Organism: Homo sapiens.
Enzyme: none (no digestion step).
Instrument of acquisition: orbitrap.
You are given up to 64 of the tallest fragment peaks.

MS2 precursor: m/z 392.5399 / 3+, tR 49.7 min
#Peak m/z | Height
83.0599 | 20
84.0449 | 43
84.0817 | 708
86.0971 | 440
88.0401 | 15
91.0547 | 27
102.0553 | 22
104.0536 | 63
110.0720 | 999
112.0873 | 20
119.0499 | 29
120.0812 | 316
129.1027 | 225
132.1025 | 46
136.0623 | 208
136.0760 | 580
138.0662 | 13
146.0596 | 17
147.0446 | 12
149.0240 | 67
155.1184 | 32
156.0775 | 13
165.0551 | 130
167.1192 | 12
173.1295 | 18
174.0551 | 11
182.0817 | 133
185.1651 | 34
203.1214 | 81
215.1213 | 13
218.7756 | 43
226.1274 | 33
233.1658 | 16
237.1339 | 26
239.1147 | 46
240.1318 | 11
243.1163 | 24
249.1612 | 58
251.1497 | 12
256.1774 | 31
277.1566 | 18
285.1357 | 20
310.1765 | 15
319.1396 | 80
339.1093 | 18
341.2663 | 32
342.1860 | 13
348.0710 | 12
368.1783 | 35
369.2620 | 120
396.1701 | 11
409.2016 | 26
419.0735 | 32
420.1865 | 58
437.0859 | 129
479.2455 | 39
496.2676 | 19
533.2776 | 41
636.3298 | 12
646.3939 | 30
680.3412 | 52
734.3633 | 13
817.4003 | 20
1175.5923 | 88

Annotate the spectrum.
84.0817,imm. K-NH3
86.0971,imm. L/I
104.0536,imm. M
110.0720,imm. H
120.0812,imm. F
136.0760,imm. Y
182.0817,y1
237.1339,int VH
239.1147,int TH
243.1163,b2-NH3
285.1357,int HF
319.1396,y2
342.1860,b3-NH3
409.2016,y6++
420.1865,y3
479.2455,b4-NH3
496.2676,b4
533.2776,y4
680.3412,y5
817.4003,y6

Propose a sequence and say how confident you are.
KMVHFLTHY
Estimated probability: 99%